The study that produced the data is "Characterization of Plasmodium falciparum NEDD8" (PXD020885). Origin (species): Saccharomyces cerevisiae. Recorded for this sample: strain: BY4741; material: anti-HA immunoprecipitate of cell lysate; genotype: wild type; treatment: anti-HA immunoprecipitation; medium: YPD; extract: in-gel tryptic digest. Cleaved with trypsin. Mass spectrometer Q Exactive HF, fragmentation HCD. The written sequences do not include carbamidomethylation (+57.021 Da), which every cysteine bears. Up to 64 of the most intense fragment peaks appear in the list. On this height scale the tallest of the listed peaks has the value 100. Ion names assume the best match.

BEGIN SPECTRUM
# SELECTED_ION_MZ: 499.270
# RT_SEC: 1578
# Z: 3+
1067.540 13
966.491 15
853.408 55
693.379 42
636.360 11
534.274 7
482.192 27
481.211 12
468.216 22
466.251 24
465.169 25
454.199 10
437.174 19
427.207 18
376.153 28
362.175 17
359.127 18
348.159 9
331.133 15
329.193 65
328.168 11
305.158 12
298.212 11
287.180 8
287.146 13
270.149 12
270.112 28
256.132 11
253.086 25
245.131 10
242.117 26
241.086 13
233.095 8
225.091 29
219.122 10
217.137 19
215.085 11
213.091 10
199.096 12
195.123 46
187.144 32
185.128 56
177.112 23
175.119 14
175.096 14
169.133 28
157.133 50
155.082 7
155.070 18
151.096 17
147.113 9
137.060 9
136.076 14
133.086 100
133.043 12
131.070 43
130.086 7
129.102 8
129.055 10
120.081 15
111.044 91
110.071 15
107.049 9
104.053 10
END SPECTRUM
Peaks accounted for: 175.119 -> y1 +R, 329.193 -> y3 +PG, 466.251 -> y4 +H, 636.360 -> y6 +GI, 693.379 -> y7 +G, 853.408 -> y8 +C, 427.207 -> y8++, 966.491 -> y9 +L, 1067.540 -> y10 +T, 534.274 -> y10++, 185.128 -> b2 +LA, 298.212 -> b3 +L, 157.133 -> a2, 104.053 -> M immonium, 110.071 -> H immonium, 133.043 -> C(cam) immonium
Putative IDs:
1) LALMTLCGGIHPGR: very likely, 90%
Modifications: only the fixed ones | Explained intensity: 30% | Cleavages seen: 10 of 13 | Protein: NAD-dependent malic enzyme, mitochondrial (MAE1, P36013) | Organism: Saccharomyces cerevisiae | Neutral mass: 1494.788 Da | Residues whose order the peaks leave open: L1-A2, G9-I10, P12-G13